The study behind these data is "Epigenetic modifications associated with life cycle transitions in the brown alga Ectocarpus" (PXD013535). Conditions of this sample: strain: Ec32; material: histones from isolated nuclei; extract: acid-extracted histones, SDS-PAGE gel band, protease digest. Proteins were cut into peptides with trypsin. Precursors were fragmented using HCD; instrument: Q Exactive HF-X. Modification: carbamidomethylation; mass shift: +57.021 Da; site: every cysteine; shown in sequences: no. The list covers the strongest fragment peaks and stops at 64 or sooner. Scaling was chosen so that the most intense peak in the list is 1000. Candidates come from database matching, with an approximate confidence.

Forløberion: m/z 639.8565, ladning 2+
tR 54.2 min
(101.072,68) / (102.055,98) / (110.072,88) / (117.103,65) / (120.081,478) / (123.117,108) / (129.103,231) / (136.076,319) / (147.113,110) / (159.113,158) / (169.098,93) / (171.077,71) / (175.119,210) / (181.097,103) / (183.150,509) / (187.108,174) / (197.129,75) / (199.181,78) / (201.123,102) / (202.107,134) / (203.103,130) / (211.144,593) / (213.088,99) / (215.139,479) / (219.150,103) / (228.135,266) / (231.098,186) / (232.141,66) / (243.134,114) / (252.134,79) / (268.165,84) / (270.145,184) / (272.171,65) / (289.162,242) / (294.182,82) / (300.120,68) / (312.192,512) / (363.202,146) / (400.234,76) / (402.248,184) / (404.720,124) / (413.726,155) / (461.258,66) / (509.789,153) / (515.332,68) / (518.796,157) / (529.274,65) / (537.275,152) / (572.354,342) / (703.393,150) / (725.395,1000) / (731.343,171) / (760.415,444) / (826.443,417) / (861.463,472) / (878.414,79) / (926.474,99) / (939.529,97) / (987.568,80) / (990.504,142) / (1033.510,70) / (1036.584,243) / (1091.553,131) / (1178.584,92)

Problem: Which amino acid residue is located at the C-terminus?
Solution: The residue is arginine (R).

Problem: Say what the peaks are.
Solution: y1 at 175.12, y2 at 272.17, y3 at 400.23, y4 at 529.27, y6 at 725.40, y6(2+) at 363.20, y7 at 826.44, y7(2+) at 413.73, y8 at 939.53, y9 at 1036.58, y9(2+) at 518.80, b2 at 243.13, y7-H2O(2+) at 404.72, y8-H2O(2+) at 461.26, y9-H2O(2+) at 509.79, a1 at 102.06, a2 at 215.14, a3 at 312.19, Q immonium at 101.07

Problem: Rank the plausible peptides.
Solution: EIPLTPVEQPR
ID confidence: confident
Likely co-fragmented peptide: VSTETGMGLLGGR (2+), giving b2 at 187.11, y2 at 232.14, y3 at 289.16, y4 at 402.25, y5 at 515.33, y6 at 572.35, y7 at 703.39, y8 at 760.42, y9 at 861.46, y10 at 990.50, y11 at 1091.55, y12 at 1178.58